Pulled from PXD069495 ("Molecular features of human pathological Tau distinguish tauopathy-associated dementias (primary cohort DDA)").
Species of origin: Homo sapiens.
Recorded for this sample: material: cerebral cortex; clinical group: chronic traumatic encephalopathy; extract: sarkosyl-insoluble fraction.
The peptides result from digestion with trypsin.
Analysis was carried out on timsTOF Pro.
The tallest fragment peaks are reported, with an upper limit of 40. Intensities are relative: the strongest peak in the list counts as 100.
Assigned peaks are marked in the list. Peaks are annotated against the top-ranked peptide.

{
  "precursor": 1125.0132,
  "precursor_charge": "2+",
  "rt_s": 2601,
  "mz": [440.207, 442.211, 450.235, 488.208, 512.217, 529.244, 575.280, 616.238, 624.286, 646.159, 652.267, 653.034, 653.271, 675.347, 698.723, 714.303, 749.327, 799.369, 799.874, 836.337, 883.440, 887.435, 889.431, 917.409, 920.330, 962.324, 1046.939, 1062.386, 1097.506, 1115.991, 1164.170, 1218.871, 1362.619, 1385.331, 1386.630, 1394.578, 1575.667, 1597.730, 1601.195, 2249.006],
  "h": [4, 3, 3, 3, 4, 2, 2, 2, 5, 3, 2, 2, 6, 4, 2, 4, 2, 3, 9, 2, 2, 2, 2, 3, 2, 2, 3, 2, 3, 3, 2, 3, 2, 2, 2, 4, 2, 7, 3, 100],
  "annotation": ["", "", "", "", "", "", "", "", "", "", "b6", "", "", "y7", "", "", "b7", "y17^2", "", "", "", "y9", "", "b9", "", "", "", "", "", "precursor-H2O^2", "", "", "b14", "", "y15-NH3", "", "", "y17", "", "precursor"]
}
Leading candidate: ASTAFC(+71.04)PPAASSEAPDGPSSTAR
Assignment confidence: 60%
Alternatives: other, 40%
Observed mass: 2248.012 Da